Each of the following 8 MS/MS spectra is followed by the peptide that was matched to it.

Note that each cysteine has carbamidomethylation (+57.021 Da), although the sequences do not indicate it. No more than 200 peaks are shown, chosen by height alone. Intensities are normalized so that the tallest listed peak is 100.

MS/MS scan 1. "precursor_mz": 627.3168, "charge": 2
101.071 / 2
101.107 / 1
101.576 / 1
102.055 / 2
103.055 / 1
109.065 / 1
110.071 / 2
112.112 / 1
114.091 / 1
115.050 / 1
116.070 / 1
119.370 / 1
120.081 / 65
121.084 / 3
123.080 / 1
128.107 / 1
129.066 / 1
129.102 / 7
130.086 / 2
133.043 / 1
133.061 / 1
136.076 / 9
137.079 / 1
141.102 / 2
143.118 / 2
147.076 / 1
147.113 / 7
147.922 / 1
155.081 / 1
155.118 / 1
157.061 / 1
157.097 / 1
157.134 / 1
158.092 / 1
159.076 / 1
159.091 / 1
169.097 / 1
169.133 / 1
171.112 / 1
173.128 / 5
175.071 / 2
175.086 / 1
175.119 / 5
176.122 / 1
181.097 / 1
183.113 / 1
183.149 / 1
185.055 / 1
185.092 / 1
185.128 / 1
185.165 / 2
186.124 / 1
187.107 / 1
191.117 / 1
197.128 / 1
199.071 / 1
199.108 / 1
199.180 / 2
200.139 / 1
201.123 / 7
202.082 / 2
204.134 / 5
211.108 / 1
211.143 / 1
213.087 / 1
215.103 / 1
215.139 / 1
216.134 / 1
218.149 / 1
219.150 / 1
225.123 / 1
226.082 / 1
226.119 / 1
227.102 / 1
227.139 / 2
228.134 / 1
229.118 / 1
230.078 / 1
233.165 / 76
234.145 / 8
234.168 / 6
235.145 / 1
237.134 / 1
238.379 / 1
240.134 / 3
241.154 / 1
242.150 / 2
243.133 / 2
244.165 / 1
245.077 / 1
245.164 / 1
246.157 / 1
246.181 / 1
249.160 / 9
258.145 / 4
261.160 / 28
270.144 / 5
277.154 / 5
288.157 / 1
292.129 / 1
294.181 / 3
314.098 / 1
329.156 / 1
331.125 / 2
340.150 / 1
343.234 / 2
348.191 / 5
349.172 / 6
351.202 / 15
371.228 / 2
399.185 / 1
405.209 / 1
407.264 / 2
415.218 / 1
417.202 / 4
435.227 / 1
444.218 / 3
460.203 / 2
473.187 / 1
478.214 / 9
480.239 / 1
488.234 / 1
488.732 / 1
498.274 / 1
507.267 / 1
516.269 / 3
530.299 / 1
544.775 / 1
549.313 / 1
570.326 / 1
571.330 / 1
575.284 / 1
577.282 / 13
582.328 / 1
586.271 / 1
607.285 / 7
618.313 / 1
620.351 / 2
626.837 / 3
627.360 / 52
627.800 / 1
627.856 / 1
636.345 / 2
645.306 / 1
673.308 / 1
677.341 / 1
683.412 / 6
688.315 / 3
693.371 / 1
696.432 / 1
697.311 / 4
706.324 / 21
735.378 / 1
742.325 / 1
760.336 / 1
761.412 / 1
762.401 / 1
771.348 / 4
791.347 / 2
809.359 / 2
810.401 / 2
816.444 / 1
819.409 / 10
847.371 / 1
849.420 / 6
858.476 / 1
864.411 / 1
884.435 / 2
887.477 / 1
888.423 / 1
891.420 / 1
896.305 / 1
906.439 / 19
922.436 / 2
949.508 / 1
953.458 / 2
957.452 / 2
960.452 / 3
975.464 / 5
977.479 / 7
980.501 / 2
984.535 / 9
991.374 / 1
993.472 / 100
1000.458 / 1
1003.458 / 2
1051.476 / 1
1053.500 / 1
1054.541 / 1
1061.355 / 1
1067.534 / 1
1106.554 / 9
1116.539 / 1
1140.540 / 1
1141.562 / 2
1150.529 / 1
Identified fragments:
* 147.113 = y1 +K
* 234.145 = y2 +S
* 349.172 = y3 +D
* 478.214 = y4 +E
* 577.282 = y5 +V
* 706.324 = y6 +E
* 819.409 = y7 +I
* 906.439 = y8 +S
* 993.472 = y9 +S
* 1106.554 = y10 +L
* 261.160 = b2 +FL
* 348.191 = b3 +S
* 435.227 = b4 +S
* 129.102 = y1-H2O
* 130.086 = y1-NH3
* 216.134 = y2-H2O
* 460.203 = y4-H2O
* 688.315 = y6-H2O
* 888.423 = y8-H2O
* 975.464 = y9-H2O
* 488.234 = y9-H2O²⁺
* 544.775 = y10-H2O²⁺
* 530.299 = b5-H2O
* 233.165 = a2
* 618.313 = parent-H2O²⁺
* 147.076 = SS-CO internal
* 157.061 = SS-H2O internal
* 173.128 = LS-CO internal
* 175.071 = SS internal
* 183.113 = LS-H2O internal
* 201.123 = LS internal
* 211.108 = EV-H2O internal
* 215.139 = IE-CO internal
* 225.123 = IE-H2O internal
* 229.118 = EV internal
* 243.133 = IE internal
* 245.077 = ED internal
* 270.144 = LSS-H2O internal
* 288.157 = LSS internal
* 473.187 = EVED internal
* 101.107 = imm K
* 102.055 = imm E
* 120.081 = imm F
* 121.084 = imm F+i
* 234.168 = a2+i
Proposed peptides:
1. FLSSIEVEDSK (0.99)

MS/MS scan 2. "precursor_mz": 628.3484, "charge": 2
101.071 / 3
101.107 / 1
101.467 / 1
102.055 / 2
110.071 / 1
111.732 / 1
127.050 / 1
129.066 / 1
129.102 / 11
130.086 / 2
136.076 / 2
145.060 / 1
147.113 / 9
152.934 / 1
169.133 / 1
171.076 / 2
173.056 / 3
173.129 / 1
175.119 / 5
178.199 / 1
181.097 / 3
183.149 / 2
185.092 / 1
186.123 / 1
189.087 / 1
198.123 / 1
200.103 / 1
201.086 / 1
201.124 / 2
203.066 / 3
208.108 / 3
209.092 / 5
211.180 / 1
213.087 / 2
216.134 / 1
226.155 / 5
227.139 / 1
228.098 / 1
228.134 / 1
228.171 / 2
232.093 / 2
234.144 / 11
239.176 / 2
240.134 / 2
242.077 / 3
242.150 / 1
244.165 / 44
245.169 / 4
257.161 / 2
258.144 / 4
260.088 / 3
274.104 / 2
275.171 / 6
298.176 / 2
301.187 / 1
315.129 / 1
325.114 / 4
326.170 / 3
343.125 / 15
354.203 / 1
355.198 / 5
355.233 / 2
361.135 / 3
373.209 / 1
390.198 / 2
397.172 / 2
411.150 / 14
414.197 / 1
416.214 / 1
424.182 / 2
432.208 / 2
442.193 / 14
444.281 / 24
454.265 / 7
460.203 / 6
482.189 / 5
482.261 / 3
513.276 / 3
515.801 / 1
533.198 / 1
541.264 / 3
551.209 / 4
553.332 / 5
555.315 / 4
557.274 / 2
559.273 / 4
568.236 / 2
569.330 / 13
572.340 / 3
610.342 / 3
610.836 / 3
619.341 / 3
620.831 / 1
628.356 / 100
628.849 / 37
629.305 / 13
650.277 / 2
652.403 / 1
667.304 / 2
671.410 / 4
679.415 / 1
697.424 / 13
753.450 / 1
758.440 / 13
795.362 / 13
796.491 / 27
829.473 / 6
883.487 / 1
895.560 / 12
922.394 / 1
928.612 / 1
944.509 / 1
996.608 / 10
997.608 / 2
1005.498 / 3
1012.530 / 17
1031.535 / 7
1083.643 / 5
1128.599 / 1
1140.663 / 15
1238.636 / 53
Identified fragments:
* 147.113 = y1 +K
* 244.165 = y2 +P
* 373.209 = y3 +E
* 569.330 = y5 +PV
* 697.424 = y6 +K
* 796.491 = y7 +V
* 895.560 = y8 +V
* 996.608 = y9 +T
* 1083.643 = y10 +S
* 1140.663 = y11 +G
* 173.056 = b2 +DG
* 260.088 = b3 +S
* 361.135 = b4 +T
* 460.203 = b5 +V
* 559.273 = b6 +V
* 883.487 = b9 +KPV
* 1012.530 = b10 +E
* 129.102 = y1-H2O
* 130.086 = y1-NH3
* 226.155 = y2-H2O
* 227.139 = y2-NH3
* 355.198 = y3-H2O
* 454.265 = y4-H2O
* 679.415 = y6-H2O
* 242.077 = b3-H2O
* 343.125 = b4-H2O
* 442.193 = b5-H2O
* 541.264 = b6-H2O
* 145.060 = a2
* 232.093 = a3
* 432.208 = a5
* 619.341 = parent-H2O²⁺
* 171.076 = ST-H2O internal
* 173.129 = TV-CO internal
* 189.087 = ST internal
* 201.124 = TV internal
* 228.171 = VK internal
* 326.170 = PVE internal
* 101.107 = imm K
* 102.055 = imm E
* 245.169 = y2+i
* 997.608 = y9+i
Proposed peptides:
1. DGSTVVKPVEPK (0.99)

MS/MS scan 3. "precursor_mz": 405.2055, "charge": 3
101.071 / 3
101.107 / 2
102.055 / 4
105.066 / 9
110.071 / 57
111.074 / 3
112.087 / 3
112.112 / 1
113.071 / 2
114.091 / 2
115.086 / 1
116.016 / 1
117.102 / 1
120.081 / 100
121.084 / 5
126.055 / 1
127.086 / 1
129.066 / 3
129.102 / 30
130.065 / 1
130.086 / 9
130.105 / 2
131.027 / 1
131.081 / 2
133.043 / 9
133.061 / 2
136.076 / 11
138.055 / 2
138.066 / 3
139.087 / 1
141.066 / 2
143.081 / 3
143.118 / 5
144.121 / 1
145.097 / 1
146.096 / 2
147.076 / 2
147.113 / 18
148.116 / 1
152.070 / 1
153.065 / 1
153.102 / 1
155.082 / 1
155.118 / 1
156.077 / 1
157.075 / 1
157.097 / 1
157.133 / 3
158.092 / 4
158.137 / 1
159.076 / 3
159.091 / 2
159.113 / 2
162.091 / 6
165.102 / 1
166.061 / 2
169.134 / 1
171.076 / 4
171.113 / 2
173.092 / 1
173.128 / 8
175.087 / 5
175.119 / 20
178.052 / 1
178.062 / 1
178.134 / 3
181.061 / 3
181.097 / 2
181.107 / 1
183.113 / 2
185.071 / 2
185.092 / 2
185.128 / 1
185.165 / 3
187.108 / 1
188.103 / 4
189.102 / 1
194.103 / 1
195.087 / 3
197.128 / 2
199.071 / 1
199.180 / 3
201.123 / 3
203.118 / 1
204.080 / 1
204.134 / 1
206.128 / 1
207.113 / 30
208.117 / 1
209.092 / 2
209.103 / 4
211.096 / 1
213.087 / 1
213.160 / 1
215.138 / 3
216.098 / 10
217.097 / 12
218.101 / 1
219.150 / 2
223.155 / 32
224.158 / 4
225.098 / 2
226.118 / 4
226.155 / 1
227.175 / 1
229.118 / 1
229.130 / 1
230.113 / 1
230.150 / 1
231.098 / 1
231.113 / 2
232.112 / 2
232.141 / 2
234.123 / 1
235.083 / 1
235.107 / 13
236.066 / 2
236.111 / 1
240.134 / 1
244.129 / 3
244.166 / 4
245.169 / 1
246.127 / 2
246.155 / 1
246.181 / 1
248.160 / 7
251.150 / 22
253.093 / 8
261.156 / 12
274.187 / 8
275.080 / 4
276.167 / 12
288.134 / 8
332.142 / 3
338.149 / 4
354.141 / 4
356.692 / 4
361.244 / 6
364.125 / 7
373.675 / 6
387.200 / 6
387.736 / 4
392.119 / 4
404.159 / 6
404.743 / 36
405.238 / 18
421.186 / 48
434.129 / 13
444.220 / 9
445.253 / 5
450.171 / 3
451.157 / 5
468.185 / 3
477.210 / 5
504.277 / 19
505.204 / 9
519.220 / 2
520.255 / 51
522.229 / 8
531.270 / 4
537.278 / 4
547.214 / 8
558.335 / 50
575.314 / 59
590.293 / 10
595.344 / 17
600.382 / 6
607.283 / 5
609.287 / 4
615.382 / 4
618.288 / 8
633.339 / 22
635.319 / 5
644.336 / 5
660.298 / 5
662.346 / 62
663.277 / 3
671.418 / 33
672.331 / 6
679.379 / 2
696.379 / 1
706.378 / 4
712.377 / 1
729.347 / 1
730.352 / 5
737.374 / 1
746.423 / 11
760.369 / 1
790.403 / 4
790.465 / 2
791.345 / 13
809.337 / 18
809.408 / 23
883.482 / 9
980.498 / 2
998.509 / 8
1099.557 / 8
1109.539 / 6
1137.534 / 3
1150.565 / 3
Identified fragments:
* 147.113 = y1 +K
* 261.156 = y2 +N
* 131.081 = y2²⁺
* 421.186 = y3 +C
* 211.096 = y3²⁺
* 520.255 = y4 +V
* 633.339 = y5 +I
* 746.423 = y6 +I
* 883.482 = y7 +H
* 998.509 = y8 +D
* 1099.557 = y9 +T
* 216.098 = b2 +NT
* 468.185 = b4 +DH
* 129.102 = y1-H2O
* 130.086 = y1-NH3
* 244.129 = y2-NH3
* 980.498 = y8-H2O
* 199.071 = b2-NH3
* 450.171 = b4-H2O
* 451.157 = b4-NH3
* 188.103 = a2
* 354.141 = TDH internal
* 101.107 = imm K
* 110.071 = imm H
* 133.043 = imm C(cam)
* 111.074 = imm H+i
* 130.105 = y1-H2O+i
* 148.116 = y1+i
Proposed peptides:
1. NTDHIIVCNK (0.99)

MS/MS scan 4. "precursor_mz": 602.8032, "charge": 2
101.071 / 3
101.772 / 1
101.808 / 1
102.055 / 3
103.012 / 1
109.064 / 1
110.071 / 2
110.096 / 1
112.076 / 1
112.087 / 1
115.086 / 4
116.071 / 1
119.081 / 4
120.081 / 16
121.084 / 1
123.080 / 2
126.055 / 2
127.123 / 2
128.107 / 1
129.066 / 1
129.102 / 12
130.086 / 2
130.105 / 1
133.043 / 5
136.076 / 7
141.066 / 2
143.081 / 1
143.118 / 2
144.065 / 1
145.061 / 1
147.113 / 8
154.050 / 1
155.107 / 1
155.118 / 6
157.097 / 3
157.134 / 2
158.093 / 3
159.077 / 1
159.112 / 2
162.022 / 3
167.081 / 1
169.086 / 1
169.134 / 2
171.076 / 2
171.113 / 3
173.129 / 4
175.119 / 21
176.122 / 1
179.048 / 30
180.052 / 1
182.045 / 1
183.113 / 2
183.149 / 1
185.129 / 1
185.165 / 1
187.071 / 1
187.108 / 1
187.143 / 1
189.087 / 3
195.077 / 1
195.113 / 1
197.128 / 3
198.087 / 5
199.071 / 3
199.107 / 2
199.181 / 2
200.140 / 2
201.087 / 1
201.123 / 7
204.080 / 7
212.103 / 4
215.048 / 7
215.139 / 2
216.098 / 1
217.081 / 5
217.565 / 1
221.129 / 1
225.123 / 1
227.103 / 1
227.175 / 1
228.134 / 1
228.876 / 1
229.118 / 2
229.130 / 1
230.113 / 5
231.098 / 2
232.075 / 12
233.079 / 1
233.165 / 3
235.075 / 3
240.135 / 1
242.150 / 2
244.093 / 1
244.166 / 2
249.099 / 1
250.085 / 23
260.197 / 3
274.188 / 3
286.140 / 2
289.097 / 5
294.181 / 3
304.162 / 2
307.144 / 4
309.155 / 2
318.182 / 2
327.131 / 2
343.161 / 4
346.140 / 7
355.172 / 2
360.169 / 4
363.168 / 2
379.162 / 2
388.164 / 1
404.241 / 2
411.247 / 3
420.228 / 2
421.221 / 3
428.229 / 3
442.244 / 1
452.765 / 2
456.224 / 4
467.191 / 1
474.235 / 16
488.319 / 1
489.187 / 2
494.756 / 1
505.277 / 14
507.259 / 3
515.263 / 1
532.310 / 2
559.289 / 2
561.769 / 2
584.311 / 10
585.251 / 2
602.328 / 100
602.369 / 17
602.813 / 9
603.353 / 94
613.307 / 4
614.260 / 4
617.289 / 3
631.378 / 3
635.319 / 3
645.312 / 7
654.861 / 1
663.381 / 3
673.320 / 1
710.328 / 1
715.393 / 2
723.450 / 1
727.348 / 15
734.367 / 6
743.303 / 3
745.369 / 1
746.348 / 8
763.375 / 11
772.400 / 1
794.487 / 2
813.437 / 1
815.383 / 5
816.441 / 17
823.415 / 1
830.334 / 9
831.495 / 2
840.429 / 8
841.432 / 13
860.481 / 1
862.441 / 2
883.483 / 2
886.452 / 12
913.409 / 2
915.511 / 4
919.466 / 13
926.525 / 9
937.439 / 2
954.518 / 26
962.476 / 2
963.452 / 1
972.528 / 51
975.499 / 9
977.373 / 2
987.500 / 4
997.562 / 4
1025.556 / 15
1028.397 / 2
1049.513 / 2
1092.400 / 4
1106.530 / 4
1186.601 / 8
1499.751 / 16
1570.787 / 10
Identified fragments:
* 147.113 = y1 +K
* 307.144 = y2 +C
* 420.228 = y3 +L
* 507.259 = y4 +S
* 635.319 = y5 +Q
* 763.375 = y6 +Q
* 862.441 = y7 +V
* 919.466 = y8 +G
* 286.140 = b3 +GDL
* 343.161 = b4 +G
* 129.102 = y1-H2O
* 130.086 = y1-NH3
* 309.155 = y5-H2O²⁺
* 745.369 = y6-H2O
* 746.348 = y6-NH3
* 145.061 = a2
* 101.071 = imm Q
* 133.043 = imm C(cam)
* 130.105 = y1-H2O+i
Proposed peptides:
1. GDLGVQQSLCK (0.90)

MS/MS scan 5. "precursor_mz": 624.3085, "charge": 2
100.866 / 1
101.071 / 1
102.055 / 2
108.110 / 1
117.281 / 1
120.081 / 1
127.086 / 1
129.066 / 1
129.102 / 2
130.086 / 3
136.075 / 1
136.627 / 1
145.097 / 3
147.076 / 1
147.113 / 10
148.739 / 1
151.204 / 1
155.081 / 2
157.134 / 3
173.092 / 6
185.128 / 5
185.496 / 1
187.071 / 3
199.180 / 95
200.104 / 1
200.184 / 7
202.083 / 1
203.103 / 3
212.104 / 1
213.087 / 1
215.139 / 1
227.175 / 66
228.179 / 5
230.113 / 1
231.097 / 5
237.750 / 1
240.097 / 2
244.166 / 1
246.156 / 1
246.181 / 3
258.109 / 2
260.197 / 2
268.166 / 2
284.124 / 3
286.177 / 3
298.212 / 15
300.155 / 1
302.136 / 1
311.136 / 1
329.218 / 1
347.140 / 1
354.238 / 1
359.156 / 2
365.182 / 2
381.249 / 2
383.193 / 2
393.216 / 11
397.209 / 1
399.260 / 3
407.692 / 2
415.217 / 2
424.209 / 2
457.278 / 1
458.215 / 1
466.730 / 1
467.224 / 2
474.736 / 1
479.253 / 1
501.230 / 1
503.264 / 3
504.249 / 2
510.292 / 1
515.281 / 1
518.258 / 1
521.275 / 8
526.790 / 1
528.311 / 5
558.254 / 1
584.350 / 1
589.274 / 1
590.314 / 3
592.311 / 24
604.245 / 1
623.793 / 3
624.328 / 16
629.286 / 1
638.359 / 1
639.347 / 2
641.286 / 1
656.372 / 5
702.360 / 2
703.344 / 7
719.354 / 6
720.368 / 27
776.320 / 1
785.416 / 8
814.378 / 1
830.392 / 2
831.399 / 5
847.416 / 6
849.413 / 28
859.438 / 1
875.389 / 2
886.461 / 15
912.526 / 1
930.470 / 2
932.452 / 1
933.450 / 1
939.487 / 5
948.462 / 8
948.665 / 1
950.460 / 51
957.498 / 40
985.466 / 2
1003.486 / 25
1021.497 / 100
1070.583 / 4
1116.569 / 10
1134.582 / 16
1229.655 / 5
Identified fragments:
* 147.113 = y1 +K
* 260.197 = y2 +L
* 590.314 = y5 +NSE
* 719.354 = y6 +E
* 847.416 = y7 +Q
* 424.209 = y7²⁺
* 948.462 = y8 +T
* 474.736 = y8²⁺
* 187.071 = b2 +EG
* 300.155 = b3 +L
* 129.102 = y1-H2O
* 130.086 = y1-NH3
* 830.392 = y7-NH3
* 383.193 = b4-H2O
* 102.055 = a1
* 101.071 = imm Q
Proposed peptides:
1. EGLTQENSELK (0.90)

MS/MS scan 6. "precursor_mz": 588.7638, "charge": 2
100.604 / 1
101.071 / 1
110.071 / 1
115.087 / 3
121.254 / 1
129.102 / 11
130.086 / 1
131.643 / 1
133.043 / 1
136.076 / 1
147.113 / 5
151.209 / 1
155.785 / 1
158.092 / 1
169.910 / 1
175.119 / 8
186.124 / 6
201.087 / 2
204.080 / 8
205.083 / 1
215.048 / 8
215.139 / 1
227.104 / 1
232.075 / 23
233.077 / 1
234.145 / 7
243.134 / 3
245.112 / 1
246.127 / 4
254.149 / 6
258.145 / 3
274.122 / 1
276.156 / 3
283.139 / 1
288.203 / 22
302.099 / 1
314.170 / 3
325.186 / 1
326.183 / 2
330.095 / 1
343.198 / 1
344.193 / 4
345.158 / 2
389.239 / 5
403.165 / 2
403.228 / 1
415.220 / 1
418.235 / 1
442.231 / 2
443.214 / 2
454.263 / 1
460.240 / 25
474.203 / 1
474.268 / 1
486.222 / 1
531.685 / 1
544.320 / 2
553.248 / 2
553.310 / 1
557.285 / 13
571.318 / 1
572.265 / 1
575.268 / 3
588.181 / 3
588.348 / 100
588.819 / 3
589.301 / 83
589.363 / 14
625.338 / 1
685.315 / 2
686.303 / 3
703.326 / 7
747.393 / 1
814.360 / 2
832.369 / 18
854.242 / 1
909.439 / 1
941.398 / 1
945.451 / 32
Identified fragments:
* 147.113 = y1 +K
* 276.156 = y2 +E
* 460.240 = y4 +PS
* 575.268 = y5 +D
* 703.326 = y6 +Q
* 129.102 = y1-H2O
* 130.086 = y1-NH3
* 258.145 = y2-H2O
* 442.231 = y4-H2O
* 443.214 = y4-NH3
* 685.315 = y6-H2O
* 686.303 = y6-NH3
* 232.075 = b2-NH3
* 101.071 = imm Q
* 110.071 = imm H
* 233.077 = b2-NH3+i
Proposed peptides:
1. (-17.03)-QHQPQDPSEK (0.85)

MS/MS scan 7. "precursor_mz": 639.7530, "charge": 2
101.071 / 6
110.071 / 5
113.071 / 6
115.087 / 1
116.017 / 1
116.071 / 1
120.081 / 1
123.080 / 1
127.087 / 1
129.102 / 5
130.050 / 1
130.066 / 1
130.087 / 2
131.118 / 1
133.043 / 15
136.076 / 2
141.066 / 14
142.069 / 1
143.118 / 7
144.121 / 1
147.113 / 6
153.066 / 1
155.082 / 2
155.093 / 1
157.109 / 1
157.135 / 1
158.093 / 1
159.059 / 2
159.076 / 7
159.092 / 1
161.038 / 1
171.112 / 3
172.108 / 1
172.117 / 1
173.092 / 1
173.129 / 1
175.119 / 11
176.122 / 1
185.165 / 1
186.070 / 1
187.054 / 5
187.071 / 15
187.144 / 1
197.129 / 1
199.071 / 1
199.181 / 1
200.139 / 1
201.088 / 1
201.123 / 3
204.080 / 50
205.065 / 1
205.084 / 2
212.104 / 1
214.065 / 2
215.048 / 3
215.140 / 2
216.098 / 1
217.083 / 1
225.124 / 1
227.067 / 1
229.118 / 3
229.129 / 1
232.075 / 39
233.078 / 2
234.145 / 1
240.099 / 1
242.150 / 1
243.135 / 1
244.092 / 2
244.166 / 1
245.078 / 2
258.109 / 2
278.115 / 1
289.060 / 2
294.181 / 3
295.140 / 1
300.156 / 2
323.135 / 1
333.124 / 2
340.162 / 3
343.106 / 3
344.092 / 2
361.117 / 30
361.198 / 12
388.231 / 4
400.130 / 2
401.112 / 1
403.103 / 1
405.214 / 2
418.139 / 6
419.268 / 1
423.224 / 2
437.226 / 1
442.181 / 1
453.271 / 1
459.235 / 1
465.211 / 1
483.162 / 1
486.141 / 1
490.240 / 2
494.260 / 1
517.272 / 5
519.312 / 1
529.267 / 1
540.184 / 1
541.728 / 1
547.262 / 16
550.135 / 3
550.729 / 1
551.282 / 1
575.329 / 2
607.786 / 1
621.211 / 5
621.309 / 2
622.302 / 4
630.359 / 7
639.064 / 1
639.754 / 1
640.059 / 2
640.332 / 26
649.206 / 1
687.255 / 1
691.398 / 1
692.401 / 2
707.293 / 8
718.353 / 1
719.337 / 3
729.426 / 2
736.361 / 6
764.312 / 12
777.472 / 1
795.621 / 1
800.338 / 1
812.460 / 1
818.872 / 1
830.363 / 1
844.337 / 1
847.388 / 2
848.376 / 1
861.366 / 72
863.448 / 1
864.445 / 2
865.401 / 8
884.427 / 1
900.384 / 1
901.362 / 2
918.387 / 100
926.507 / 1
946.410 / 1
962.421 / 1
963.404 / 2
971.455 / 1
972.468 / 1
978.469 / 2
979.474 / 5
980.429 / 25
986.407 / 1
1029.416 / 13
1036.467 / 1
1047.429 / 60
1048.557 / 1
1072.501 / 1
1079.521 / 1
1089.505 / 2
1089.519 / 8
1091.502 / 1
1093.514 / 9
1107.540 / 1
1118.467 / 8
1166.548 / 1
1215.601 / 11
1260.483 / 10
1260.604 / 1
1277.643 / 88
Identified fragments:
* 175.119 = y1 +R
* 361.198 = y2 +W
* 490.240 = y3 +E
* 547.262 = y4 +G
* 707.293 = y5 +C
* 764.312 = y6 +G
* 861.366 = y7 +P
* 918.387 = y8 +G
* 1047.429 = y9 +E
* 1118.467 = y10 +A
* 232.075 = b2 +CA
* 361.117 = b3 +E
* 418.139 = b4 +G
* 157.109 = y1-H2O
* 158.093 = y1-NH3
* 844.337 = y7-NH3
* 900.384 = y8-H2O
* 901.362 = y8-NH3
* 1029.416 = y9-H2O
* 550.729 = y10-H2O²⁺
* 214.065 = b2-H2O
* 343.106 = b3-H2O
* 400.130 = b4-H2O
* 133.043 = a1
* 204.080 = a2
* 333.124 = a3
* 639.754 = parent²⁺
* 127.087 = GP-CO internal
* 155.082 = GP internal
* 159.076 = EG-CO internal
* 173.092 = AE-CO internal
* 187.071 = EG internal
* 201.088 = AE internal
* 212.104 = GPG internal
* 240.099 = AEG-H2O internal
* 258.109 = AEG internal
* 687.255 = PGCGEW internal
* 159.092 = imm W
* 176.122 = y1+i
* 205.084 = a2+i
* 233.078 = b2+i
Proposed peptides:
1. CAEGPGCGEWR (0.99)

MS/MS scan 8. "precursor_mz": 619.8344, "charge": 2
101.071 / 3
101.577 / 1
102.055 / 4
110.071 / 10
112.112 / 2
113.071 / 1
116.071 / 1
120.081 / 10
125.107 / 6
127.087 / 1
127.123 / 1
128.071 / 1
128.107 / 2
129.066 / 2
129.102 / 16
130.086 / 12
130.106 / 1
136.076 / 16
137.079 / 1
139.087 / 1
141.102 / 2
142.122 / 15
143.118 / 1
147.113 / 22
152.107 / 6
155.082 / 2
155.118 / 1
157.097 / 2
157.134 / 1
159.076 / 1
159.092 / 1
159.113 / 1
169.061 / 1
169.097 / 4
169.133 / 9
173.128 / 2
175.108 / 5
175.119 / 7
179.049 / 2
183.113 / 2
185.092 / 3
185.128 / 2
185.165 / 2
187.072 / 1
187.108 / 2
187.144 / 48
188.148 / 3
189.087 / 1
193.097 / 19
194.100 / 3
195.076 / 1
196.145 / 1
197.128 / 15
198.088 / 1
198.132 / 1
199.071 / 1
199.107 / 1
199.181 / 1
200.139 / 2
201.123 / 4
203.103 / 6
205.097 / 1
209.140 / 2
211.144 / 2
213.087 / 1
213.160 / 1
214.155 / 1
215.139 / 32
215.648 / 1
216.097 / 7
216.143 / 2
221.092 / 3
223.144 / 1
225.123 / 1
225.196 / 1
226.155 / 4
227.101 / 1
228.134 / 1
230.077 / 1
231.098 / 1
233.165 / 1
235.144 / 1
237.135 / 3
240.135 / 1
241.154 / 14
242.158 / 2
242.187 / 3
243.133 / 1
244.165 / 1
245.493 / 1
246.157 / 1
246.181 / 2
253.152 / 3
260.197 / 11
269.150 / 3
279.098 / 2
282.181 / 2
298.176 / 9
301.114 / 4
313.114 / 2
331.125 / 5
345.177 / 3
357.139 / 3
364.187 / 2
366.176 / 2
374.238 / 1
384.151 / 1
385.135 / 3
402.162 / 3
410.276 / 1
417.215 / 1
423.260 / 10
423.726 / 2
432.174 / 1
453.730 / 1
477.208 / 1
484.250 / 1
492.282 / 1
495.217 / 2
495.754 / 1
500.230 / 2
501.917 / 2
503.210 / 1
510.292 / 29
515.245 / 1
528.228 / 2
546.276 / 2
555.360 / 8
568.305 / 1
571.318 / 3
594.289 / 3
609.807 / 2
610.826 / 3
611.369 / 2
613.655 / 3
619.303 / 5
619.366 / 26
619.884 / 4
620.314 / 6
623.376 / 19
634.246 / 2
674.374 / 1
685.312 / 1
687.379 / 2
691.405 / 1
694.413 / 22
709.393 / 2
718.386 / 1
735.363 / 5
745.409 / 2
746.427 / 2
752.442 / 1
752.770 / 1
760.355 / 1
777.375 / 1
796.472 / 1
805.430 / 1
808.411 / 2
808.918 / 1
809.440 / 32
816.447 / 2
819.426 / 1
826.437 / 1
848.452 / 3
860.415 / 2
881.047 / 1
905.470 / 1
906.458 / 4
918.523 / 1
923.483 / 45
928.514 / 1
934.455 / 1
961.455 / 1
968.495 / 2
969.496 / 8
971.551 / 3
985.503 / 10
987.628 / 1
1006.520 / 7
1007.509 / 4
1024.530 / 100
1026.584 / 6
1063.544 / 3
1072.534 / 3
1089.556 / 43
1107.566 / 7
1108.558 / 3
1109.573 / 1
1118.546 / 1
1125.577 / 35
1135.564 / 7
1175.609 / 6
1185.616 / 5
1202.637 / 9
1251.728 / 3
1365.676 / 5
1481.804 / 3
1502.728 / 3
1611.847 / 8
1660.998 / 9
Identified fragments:
* 147.113 = y1 +K
* 260.197 = y2 +L
* 423.260 = y3 +Y
* 510.292 = y4 +S
* 623.376 = y5 +L
* 694.413 = y6 +A
* 809.440 = y7 +D
* 923.483 = y8 +N
* 1024.530 = y9 +T
* 1125.577 = y10 +T
* 215.139 = b2 +LT
* 129.102 = y1-H2O
* 130.086 = y1-NH3
* 242.187 = y2-H2O
* 492.282 = y4-H2O
* 905.470 = y8-H2O
* 906.458 = y8-NH3
* 453.730 = y8-NH3²⁺
* 1006.520 = y9-H2O
* 1007.509 = y9-NH3
* 1107.566 = y10-H2O
* 197.128 = b2-H2O
* 298.176 = b3-H2O
* 528.228 = b5-NH3
* 961.455 = b9-H2O
* 187.144 = a2
* 610.826 = parent-H2O²⁺
* 157.134 = AL-CO internal
* 159.076 = DA-CO internal
* 173.128 = LS-CO internal
* 175.108 = TT-CO internal
* 183.113 = LS-H2O internal
* 185.092 = TT-H2O internal
* 185.128 = AL internal
* 187.072 = DA internal
* 198.088 = TN-H2O internal
* 201.123 = LS internal
* 203.103 = TT internal
* 216.097 = TN internal
* 230.077 = ND internal
* 301.114 = NDA internal
* 313.114 = TND-H2O internal
* 331.125 = TND internal
* 364.187 = LSY internal
* 402.162 = TNDA internal
* 432.174 = TTND internal
* 136.076 = imm Y
* 130.106 = y1-H2O+i
* 137.079 = imm Y+i
* 188.148 = a2+i
* 198.132 = b2-H2O+i
* 216.143 = b2+i
Proposed peptides:
1. LTTNDALSYLK (0.99)

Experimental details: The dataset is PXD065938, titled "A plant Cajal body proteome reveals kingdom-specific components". Sample origin: Nicotiana benthamiana. Protein cleavage by trypsin. Fragment peaks have been charge-reduced to 1+ wherever their charge could be determined.